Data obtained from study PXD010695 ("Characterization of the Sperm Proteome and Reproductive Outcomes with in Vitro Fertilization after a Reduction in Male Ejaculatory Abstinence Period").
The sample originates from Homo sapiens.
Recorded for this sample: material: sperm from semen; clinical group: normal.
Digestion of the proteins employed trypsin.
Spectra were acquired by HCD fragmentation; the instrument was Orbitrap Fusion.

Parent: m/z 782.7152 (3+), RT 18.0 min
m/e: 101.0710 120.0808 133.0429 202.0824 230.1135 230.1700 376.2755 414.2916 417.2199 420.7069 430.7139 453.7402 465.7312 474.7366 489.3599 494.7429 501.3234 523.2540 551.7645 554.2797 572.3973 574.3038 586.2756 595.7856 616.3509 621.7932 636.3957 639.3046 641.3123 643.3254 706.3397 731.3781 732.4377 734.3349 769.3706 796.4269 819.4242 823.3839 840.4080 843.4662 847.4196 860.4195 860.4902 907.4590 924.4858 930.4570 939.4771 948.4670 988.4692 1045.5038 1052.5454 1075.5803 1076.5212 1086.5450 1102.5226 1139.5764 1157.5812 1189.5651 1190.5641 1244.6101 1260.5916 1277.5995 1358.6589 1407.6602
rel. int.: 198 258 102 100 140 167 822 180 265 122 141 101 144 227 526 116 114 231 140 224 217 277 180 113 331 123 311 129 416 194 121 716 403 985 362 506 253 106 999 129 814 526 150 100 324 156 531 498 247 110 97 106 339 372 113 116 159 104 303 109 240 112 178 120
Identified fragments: [(417.22, "y4+"), (554.28, "y5+ +H"), (641.31, "y6+ +S"), (769.37, "y7+ +Q"), (840.41, "y8+ +A"), (420.71, "y8++"), (939.48, "y9+ +V"), (1086.55, "y10+ +F"), (1157.58, "y11+ +A"), (1244.61, "y12+ +S"), (1358.66, "y14+ +GG"), (414.29, "b2+ +(tmt)-AL"), (501.32, "b3+ +S"), (616.35, "b4+ +D"), (731.38, "b5+ +D"), (860.42, "b6+ +E"), (1045.50, "b8+ +QG"), (1102.52, "b9+ +G"), (1189.57, "b10+ +S"), (1260.59, "b11+ +A"), (1407.66, "b12+ +F"), (823.38, "y8-NH3+"), (1139.58, "y11-H2O+"), (202.08, "internal GGS"), (101.07, "immonium Q"), (120.08, "immonium F"), (230.17, "intact tag")]
Potential peptides:
* (tmt)-ALSDDEQGGSAFVAQSHGANR	0.99
Formula: C94[13C]4H153N30[15N]O36
Error: +1.6 ppm
Bonds covered: 16 of 20
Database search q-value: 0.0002
Species: Homo sapiens